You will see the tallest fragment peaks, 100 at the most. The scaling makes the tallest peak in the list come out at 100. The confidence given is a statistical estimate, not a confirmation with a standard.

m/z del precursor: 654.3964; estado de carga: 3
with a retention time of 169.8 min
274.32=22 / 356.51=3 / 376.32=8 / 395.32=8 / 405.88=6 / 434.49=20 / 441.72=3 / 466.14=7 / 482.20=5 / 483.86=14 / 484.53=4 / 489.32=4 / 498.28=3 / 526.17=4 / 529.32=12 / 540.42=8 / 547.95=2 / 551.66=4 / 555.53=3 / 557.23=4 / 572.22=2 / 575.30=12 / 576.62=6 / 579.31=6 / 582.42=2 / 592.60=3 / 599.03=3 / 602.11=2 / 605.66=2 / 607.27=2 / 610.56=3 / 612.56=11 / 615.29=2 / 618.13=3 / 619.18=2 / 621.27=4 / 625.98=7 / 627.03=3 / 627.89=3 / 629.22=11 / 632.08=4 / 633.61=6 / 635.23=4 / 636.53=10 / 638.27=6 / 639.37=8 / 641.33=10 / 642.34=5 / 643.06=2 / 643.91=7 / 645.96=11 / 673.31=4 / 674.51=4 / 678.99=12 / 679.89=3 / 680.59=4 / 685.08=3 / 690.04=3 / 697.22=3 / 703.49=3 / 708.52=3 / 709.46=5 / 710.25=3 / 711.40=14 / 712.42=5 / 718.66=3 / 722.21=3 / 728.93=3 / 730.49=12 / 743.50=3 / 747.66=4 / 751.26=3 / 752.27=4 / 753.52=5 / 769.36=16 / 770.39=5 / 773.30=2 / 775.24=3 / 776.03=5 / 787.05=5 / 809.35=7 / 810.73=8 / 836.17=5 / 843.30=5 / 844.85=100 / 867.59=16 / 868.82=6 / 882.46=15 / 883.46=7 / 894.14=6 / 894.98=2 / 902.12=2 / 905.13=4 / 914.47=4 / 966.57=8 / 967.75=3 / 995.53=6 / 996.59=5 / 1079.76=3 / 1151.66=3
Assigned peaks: 274.32 y2 | 641.33 y5 | 769.36 y6 | 882.46 y7 | 995.53 y8 | 1151.66 y10 | 612.56 b4 | 711.40 b5 | 810.73 b6 | 867.59 b7 | 434.49 b7++ | 483.86 b8++ | 1079.76 b9 | 844.85 b14++ | 642.34 y5 isotope | 712.42 b5 isotope | 770.39 y6 isotope | 883.46 y7 isotope | 996.59 y8 isotope
Top hit: [TMT6plex]-VLGIVVGVLLQDHDVR - 99%
Modified residues: a TMT 6/10/11-plex tag on the N-terminus | Mass error: +0.1 ppm | Bonds covered: 9 of 15 | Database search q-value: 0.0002 | Protein: CCR4-NOT transcription complex subunit 1 (CNOT1, A5YKK6) | Protein positions: 1966-1981 | Measured neutral mass: 1960.167 Da | Residues whose order the peaks leave open: V1-I4, D12-D14, V15-R16

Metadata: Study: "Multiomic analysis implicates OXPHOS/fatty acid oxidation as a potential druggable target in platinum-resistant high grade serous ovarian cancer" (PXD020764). Sample species: Homo sapiens. The sample: material: cells; health: high grade serous ovarian cancer; extract: acetyl-lysine peptide enrichment (acetylome); multiplexed conditions: cell line pairs (platinum-sensitive and resistant), carboplatin 8 h, 24 h or vehicle, plus bridge channel. Digestion: trypsin. The instrument in this experiment was Orbitrap Fusion; ions were fragmented by CID. MS2 resolution: low (0.5 m/z tolerance).